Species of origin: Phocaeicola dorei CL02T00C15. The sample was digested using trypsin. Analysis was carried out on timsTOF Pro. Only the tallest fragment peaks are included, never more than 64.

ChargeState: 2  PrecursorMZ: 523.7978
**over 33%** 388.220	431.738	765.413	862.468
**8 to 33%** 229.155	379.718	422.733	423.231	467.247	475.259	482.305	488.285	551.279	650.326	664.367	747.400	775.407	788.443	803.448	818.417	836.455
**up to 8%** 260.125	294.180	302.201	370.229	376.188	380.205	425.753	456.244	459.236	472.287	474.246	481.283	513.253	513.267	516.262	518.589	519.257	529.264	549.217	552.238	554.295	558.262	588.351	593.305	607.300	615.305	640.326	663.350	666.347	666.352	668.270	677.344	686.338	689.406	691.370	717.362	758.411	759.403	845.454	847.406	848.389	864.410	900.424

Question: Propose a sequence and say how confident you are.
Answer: ALPTLYPGSK
Estimated probability: 0.99

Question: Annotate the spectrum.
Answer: 388.220: y4; 422.733: y8-H2O++; 423.231: y8-H2O++ isotope; 431.738: y8++; 475.259: int. PTLY; 488.285: y9++; 551.279: y5; 664.367: y6; 747.400: y7-H2O; 765.413: y7; 862.468: y8

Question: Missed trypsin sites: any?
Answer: Zero missed sites.

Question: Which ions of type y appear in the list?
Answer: y4, y5, y6, y7, y8 and y9.

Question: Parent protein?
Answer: Insulinase family protein (KSU80_15970, A0AB35CA34), residues 184 to 193; number of other genes with the same peptide: 5.

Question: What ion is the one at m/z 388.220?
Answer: What appears at m/z 388.220 is y4, namely the last 4 residues (PGSK), charge 1+.